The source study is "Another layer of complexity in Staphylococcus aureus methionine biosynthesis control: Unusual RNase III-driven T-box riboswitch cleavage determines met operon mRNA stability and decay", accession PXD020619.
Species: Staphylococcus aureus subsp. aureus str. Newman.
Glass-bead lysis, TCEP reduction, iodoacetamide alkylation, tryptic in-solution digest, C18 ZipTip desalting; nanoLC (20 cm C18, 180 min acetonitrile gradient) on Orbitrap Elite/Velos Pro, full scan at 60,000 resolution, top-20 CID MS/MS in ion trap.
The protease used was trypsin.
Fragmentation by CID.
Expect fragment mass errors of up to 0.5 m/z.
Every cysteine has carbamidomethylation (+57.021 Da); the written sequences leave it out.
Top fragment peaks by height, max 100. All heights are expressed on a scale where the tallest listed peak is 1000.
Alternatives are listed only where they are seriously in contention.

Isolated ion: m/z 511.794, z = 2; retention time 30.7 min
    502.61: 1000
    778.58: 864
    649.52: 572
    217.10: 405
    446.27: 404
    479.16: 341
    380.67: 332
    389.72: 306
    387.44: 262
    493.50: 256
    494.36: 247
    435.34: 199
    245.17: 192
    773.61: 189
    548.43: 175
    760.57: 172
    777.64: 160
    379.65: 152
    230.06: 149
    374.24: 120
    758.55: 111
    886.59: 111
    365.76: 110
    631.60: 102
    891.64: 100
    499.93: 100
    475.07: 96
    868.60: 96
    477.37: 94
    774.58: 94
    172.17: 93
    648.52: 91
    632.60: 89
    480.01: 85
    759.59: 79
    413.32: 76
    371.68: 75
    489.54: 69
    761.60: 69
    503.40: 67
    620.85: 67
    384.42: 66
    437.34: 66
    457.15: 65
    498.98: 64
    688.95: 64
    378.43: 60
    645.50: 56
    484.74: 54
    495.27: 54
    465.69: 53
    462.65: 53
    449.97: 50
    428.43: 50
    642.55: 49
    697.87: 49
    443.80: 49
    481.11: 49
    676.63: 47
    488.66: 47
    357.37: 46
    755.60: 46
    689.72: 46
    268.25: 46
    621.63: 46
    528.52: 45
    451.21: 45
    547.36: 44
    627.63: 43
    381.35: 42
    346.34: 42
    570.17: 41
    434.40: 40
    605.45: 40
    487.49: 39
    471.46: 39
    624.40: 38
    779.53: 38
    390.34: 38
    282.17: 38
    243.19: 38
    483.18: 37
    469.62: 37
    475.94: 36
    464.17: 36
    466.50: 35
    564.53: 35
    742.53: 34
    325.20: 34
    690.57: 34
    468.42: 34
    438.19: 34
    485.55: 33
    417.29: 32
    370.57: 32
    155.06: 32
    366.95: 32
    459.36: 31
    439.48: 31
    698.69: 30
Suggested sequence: MLETLNR[Label:13C(6)15N(4)]K[Label:13C(6)15N(2)]
ID confidence: almost certain, 99%
Modifications: a heavy SILAC label on R7 and a heavy SILAC label on K8
Theoretical neutral mass: 1021.5709 Da
Bonds covered: 6 of 7
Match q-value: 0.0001
Organism: Staphylococcus aureus
Stretches of unproven order: N6-R7
Peaks accounted for: a2 (217.10), b2 (245.17), a3 (346.34), b3 (374.24), y6++ (389.72), y3-H2O (417.29), y3 (435.34), y7++ (446.27), parent-H2O++ (502.61), y4 (548.43), y5 (649.52), y6 (778.58), y6 isotope (779.53), b7 (868.60), y7 (891.64)